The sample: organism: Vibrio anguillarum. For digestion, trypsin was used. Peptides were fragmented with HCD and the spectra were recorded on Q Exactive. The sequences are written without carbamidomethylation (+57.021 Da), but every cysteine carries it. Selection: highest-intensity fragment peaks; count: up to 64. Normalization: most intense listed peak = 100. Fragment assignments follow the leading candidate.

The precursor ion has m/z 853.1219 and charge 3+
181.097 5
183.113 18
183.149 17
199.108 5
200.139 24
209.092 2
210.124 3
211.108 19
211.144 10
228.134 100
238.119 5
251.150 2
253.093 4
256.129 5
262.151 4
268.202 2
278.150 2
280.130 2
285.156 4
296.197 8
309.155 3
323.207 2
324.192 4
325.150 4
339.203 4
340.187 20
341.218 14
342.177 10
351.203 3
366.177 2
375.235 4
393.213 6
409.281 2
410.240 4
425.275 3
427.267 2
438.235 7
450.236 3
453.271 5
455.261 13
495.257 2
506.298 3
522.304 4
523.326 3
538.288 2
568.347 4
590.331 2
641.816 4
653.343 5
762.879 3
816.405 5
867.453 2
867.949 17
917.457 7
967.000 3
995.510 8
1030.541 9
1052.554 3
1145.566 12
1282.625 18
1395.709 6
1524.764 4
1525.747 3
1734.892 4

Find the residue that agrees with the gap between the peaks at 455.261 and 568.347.
Spacing 113.086 -> leucine or isoleucine (L/I), residue mass 113.084.

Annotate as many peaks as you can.
y2 = 262.151; y3 = 375.235; y4 = 522.304; y5 = 653.343; y6 = 816.405; y7 = 917.457; y8 = 1030.541; y9 = 1145.566; y10 = 1282.625; y10^2+ = 641.816; y11 = 1395.709; y12 = 1524.764; y12^2+ = 762.879; y14 = 1734.892; y14^2+ = 867.949; y16^2+ = 967.000; y17^2+ = 995.510; b2 = 228.134; b3 = 341.218; b4 = 455.261; b5 = 568.347; b2-H2O = 210.124; b2-NH3 = 211.108; b3-H2O = 323.207; b3-NH3 = 324.192; b4-NH3 = 438.235; a2 = 200.139; a4 = 427.267; int PT-H2O = 181.097; int PI-CO = 183.149; int PT = 199.108; int PI = 211.144; int GPT-H2O = 238.119; int IH = 251.150; int HD = 253.093; int GPT = 256.129; int NLG = 285.156; int PIQ[Deamidated] = 340.187; int NLN = 342.177; int IHD = 366.177; int PIQ[Deamidated]I = 453.271; int PTPIQ[Deamidated] = 538.288; int PIQ[Deamidated]IH = 590.331

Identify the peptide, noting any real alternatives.
INLNLGPTPIQ[Deamidated]IHDLTYMFLSR
Certainty: 99%

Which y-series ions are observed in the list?
y2, y3, y4, y5, y6, y7, y8, y9, y10, y11, y12, y14, y16 and y17.

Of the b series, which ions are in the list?
b2, b3, b4 and b5.